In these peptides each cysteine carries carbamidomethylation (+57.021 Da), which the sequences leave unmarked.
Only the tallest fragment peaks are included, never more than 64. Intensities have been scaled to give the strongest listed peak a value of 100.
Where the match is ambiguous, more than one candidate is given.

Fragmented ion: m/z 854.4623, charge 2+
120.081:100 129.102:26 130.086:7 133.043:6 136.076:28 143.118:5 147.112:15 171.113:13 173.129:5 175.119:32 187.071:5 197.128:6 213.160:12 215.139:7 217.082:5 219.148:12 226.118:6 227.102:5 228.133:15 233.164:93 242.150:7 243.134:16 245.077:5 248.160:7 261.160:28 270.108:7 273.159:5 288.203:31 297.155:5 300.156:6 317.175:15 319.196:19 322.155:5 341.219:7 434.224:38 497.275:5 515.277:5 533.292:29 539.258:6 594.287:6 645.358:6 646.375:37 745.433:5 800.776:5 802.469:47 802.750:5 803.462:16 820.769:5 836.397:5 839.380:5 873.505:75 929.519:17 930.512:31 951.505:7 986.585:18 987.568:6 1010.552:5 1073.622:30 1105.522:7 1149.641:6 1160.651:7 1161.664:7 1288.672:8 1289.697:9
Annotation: imm. F 120.081; y1-H2O 129.102; y1-NH3 130.086; y1 147.112; int. EG 187.071; int. VL 213.160; int. LE-CO 215.139; int. AGV 228.133; a2 233.164; int. IAG 242.150; int. LE 243.134; y2 248.160; b2 261.160; int. LEG 300.156; y3 319.196; int. IAGV 341.219; y4 434.224; y5-H2O 515.277; y5 533.292; y6 646.375; y8 802.469; y9 873.505; y10 986.585; y11 1073.622; y12 1160.651; y12 M+1 1161.664
Likeliest peptide: FLEGTSSIAGVLVDATK
P(correct): 99%
Molecular formula: C76H126N18O26 | Mass error: +0.6 ppm | Backbone bonds with an ion: 12 of 16 | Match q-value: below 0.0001 | Residues the ladder does not order: F1-L2, E3-T5, G10-V11

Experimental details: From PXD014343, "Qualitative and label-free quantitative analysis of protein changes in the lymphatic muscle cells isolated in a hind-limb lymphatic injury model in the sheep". Species of origin: Ovis aries. Experimental condition: material: primary lymphatic muscle cells (cultured); medium: DMEM high glucose with 10% fetal bovine serum; pooling: cells pooled from three sheep by leg of origin. Protein cleavage by trypsin. Instrument | Q Exactive.